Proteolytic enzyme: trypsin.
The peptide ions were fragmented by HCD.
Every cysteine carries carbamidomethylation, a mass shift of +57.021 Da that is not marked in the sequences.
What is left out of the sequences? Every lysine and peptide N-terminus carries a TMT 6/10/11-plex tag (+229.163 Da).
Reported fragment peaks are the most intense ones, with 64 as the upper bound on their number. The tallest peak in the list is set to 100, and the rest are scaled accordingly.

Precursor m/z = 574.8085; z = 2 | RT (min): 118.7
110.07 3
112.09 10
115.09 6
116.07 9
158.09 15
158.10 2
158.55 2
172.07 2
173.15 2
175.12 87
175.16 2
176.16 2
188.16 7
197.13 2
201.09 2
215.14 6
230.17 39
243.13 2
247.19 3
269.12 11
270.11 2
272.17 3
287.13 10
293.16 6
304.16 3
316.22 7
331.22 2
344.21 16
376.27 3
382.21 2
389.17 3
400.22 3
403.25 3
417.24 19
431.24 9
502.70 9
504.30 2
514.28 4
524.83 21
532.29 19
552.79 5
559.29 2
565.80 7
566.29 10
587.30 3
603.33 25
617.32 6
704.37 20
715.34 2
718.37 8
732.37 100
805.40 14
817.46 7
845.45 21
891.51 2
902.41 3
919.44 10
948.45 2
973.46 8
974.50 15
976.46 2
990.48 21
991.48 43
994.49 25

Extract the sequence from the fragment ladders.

The precursor m/z of 574.8085 at charge 2+ translates to a neutral mass of 1147.602 Da.

y ladder as read from the C-terminus, with water plus a proton (19.018) as the base:
y1 175.12: +156.10 = R
y2 304.16: +129.04 = E
y3 417.24: +113.08 = L/I
y5 617.32: +200.08 = perhaps A + E (order unknown)
y6 718.37: +101.05 = T
y7 805.40: +87.03 = S
Delta (MH+ - last y): 343.21 = N with the terminal +229.16

b-ion series, N-terminus onward, starting at 1.007 (a proton):
b1 344.21: +343.20 = N with the terminal +229.16
b2 431.24: +87.03 = S
b3 532.29: +101.05 = T
b4 603.33: +71.04 = A
b5 732.37: +129.04 = E
b6 845.45: +113.08 = L/I
b7 974.50: +129.05 = E
Last b -> MH+ - H2O (whole peptide): 156.10 = R

Match: NSTAEIER, calculated mass 1147.604 Da. Caveat: nothing in these steps tells L from I.

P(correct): 99%
Fragment annotation: 112.09 -> immonium R-NH3, 158.09 -> y1-NH3, 175.12 -> y1, 201.09 -> int AE, 215.14 -> int EI-CO, 230.17 -> cleaved tag, 243.13 -> int EI, 287.13 -> y2-NH3, 304.16 -> y2, 316.22 -> a1, 344.21 -> b1, 389.17 -> int STAE, 400.22 -> y3-NH3, 403.25 -> a2, 417.24 -> y3, 431.24 -> b2, 504.30 -> a3, 514.28 -> b3-H2O, 532.29 -> b3, 565.80 -> precursor-H2O++, 566.29 -> precursor-NH3++, 603.33 -> b4, 617.32 -> y5, 704.37 -> a5, 715.34 -> b5-NH3, 718.37 -> y6, 732.37 -> b5, 805.40 -> y7, 817.46 -> a6, 845.45 -> b6, 974.50 -> b7